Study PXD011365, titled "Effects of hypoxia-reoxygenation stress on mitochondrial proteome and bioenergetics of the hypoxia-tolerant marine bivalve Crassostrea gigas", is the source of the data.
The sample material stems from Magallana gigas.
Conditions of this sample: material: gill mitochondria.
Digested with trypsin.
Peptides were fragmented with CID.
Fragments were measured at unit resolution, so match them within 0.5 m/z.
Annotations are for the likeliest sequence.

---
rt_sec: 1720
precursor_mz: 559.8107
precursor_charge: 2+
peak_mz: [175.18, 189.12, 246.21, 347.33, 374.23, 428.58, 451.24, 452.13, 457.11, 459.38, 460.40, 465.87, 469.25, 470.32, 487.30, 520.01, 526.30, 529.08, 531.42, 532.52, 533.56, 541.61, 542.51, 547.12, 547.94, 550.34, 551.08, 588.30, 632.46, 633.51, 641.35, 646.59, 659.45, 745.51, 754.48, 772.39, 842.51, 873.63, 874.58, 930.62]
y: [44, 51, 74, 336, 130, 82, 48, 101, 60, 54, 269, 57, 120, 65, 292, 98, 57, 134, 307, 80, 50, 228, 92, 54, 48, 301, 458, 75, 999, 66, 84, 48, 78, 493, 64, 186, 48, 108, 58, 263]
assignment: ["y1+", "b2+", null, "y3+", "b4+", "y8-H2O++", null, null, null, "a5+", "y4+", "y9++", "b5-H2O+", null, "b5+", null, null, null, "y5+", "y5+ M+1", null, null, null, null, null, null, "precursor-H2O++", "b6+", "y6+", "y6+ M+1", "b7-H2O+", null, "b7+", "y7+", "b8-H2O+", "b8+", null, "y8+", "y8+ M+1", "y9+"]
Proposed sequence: TSGQITAITAR (99%)
PTMs: none; Precursor neutral mass: 1117.607 Da